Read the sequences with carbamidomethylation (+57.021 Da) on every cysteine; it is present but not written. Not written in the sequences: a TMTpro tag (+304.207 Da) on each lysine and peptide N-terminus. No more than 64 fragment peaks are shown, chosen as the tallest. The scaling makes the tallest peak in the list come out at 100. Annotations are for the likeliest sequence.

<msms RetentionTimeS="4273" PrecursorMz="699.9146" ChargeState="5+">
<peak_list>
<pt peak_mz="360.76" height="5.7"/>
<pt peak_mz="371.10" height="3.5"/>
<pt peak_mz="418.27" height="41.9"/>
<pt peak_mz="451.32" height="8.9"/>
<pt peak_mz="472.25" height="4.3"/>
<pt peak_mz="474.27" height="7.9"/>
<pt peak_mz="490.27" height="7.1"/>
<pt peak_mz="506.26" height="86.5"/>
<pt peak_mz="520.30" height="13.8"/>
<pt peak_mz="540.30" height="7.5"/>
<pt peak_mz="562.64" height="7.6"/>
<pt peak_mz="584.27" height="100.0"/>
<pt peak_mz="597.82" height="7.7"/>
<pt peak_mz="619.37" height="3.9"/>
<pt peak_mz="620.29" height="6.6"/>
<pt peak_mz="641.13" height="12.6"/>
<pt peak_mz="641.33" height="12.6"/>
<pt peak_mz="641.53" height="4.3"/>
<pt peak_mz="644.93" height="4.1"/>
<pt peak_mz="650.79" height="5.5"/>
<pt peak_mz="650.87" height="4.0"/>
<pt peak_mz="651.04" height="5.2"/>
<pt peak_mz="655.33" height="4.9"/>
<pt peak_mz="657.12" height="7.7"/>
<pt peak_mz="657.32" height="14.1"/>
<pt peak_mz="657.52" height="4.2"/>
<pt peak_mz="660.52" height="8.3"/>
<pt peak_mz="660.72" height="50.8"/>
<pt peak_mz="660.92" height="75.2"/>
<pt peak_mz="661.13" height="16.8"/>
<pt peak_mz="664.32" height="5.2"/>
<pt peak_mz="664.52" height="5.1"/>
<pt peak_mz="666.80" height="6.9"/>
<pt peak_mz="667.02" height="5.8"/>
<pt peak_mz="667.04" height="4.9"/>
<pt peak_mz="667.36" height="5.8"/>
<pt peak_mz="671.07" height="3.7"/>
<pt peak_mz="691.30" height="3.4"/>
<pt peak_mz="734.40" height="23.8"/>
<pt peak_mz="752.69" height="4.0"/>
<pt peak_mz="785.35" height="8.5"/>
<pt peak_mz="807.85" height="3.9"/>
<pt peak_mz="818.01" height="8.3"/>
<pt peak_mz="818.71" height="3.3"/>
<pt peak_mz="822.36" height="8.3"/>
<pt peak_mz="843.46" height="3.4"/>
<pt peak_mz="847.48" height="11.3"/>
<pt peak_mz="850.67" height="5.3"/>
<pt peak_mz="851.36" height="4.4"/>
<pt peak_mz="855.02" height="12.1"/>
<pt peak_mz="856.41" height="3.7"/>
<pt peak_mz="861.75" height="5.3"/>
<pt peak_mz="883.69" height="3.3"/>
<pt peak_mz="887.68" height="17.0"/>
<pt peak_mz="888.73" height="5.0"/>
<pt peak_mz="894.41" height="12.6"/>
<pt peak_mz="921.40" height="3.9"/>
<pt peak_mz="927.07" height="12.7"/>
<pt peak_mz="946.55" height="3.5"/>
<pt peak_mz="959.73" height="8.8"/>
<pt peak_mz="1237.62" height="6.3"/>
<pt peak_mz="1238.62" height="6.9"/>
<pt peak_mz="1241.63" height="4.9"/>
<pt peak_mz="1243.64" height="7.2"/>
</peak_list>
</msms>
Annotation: 418.27 y4++, 734.40 b4+, 887.68 b19+++, 520.30 b2+, 847.48 b5+, 451.32 y1+, 959.73 y20+++, 597.82 y7++, 562.64 b12+++, 540.30 y6++, 360.76 y3++, 850.67 y17+++, 655.33 y8++, 921.40 y19+++, 619.37 b3+, 946.55 b6+, 843.46 b12++, 883.69 y18+++
Suggested sequence: NTVDLVNTHHLHS[+79.9663]S[+79.9663]S[+79.9663]DDEDDRLK, uncertain, 60%; or NTVDLVNT[+79.9663]HHLHS[+79.9663]SS[+79.9663]DDEDDRLK, outside chance, 15%; or NTVDLVNT[+79.9663]HHLHSS[+79.9663]S[+79.9663]DDEDDRLK, outside chance, 10%; or NTVDLVNT[+79.9663]HHLHS[+79.9663]S[+79.9663]SDDEDDRLK, outside chance, 10%
Positional isomers that this scan does not fully resolve.
From protein: Serine/threonine-protein phosphatase 6 regulatory subunit 1 (Ppp6r1, Q7TSI3)
Location: 517-539
Organism: Mus musculus

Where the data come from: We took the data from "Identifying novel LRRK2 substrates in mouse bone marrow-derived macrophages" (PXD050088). Sample source (organism): Mus musculus. The protein sample was treated with trypsin for digestion. Fragmentation was carried out by CID, with Orbitrap Eclipse as the instrument.